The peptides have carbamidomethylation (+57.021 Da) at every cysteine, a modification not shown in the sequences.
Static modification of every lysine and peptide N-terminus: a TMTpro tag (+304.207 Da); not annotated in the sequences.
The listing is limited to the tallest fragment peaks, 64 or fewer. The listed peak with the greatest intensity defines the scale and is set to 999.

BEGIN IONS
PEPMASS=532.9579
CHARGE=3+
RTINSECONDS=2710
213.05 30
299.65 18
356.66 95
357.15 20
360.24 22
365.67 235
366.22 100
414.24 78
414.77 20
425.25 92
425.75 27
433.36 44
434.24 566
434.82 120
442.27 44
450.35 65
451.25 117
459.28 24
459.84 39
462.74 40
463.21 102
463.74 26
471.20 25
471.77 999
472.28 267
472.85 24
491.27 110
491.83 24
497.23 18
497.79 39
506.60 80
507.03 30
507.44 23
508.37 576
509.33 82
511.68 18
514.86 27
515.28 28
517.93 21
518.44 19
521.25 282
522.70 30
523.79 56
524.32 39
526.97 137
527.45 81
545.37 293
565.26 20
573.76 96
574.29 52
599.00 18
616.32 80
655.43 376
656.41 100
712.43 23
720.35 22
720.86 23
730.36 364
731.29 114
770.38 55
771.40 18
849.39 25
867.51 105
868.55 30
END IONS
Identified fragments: 356.66 = b4-H2O²⁺, 365.67 = b4²⁺, 425.25 = y5-H2O²⁺, 433.36 = y1-H2O, 434.24 = y5²⁺, 442.27 = b1, 451.25 = y1, 463.21 = b6-NH3²⁺ or b6-H2O²⁺, 471.77 = b6²⁺, 491.27 = y6²⁺ or y2-NH3, 508.37 = y2, 509.33 = y2+i, 526.97 = precursor-H2O³⁺, 545.37 = b7²⁺, 573.76 = b8²⁺, 616.32 = b3, 655.43 = y3, 656.41 = y3+i, 730.36 = b4, 731.29 = b4+i, 770.38 = y4, 771.40 = y4+i, 867.51 = y5, 868.55 = y5+i
Leading candidate: HSSNPDFGK - confident, 99%
PTMs: only the fixed ones
Molecular formula: C58[13C]14H111N15[15N]4O21
Calculated monoisotopic mass: 1595.8553 Da
Error: -2.1 ppm
Backbone bonds with an ion: 7 of 8
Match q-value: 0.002
Protein: Secreted subtilisin-like protease (KY5_1731, A0A291Q4X0)
Protein positions: 93-101
Species: Streptomyces formicae
Stretches of unproven order: none

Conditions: The analysed material came from Streptomyces formicae. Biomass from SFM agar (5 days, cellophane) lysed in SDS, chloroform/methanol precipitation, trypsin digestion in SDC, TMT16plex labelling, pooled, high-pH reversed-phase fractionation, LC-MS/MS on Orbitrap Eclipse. The sample: material: whole-cell biomass; medium: SFM agar; time: 5 days growth. The sample was digested using trypsin. The instrument in this experiment was Orbitrap Eclipse; ions were fragmented by CID. Fragments were measured at unit resolution, so match them within 0.5 m/z.